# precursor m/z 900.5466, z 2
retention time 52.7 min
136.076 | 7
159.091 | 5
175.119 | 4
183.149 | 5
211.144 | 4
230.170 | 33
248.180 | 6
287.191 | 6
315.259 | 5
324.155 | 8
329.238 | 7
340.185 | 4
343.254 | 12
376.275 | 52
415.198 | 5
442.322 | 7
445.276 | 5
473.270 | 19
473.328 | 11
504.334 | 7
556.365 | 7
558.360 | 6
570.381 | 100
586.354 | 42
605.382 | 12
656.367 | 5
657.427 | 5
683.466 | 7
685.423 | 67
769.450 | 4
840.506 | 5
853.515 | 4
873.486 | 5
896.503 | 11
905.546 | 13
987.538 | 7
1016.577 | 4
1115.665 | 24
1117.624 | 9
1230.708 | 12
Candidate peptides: {"[TMT6plex]-GWIVPAYTLPPK[TMT6plex]": 0.99}
PTMs: a TMT 6/10/11-plex tag on the N-terminus and a TMT 6/10/11-plex tag on K12
Calculated monoisotopic mass: 1799.0751 Da
Intensity explained: 76%
Cleavages seen: 10 of 11
Observed mass: 1799.079 Da
Order taken from the database: P5-A6
Fragment assignments: 136.08 [imm Y]; 159.09 [imm W]; 183.15 [LP-28 internal]; 211.14 [LP internal]; 230.17 [intact tag]; 287.19 [b1]; 376.28 [y1]; 445.28 [a2]; 473.27 [b2]; 473.33 [y2]; 558.36 [a3]; 570.38 [y3]; 586.35 [b3]; 657.43 [a4]; 683.47 [y4]; 685.42 [b4]; 853.52 [b6]; 1016.58 [b7]; 1115.67 [y8]; 1117.62 [b8]; 1230.71 [b9]

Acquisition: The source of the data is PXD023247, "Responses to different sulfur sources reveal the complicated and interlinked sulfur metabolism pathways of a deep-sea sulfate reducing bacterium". Species: Oceanidesulfovibrio marinus. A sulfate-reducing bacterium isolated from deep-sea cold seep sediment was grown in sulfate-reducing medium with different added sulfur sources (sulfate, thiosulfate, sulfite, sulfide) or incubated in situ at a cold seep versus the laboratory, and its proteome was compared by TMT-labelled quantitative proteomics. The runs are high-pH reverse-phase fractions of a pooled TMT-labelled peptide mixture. Experimental condition: run type: fraction series; strain: CS1; material: cells. enzyme=trypsin. These are HCD spectra acquired on Q Exactive Plus.